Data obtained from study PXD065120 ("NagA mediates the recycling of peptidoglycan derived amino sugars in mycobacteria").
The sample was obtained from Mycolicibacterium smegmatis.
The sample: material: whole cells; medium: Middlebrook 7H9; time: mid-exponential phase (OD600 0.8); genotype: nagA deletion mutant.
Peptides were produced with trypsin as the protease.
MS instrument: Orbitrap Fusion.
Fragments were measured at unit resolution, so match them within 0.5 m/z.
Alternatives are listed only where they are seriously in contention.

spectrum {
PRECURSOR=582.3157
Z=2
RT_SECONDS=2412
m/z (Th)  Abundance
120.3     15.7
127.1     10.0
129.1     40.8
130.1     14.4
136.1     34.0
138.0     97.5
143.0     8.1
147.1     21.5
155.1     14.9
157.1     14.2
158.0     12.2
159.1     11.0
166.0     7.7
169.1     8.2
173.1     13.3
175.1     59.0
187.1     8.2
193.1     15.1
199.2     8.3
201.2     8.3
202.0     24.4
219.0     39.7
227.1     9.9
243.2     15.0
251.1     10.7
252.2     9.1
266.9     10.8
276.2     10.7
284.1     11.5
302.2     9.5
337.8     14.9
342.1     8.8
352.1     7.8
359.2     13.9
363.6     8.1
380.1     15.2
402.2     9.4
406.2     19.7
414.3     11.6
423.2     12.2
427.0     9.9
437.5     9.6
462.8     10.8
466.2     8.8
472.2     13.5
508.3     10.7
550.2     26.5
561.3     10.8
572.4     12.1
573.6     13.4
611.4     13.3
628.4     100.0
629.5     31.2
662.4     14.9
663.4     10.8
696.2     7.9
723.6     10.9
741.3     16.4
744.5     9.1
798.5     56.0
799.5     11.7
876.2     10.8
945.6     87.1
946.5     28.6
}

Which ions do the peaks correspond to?
175.1 is y1, 402.2 is y3, 628.4 is y5, 741.3 is y6, 798.5 is y7, 945.6 is y8, 219.0 is b2, 423.2 is b4, 611.4 is y5-NH3, 201.2 is b2-H2O, 508.3 is a5, 573.6 is parent-H2O²⁺, 629.5 is y5 13C, 799.5 is y7 13C, 946.5 is y8 13C

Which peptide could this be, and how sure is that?
AM[Oxidation]FGLPEVKR (confidence 99%)

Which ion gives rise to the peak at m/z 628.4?
m/z 628.4 = y5; the last 5 residues (PEVKR), charge 1+.

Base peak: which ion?
Ion y5 is the peak at m/z 628.4: the last 5 residues (PEVKR), charge 1+.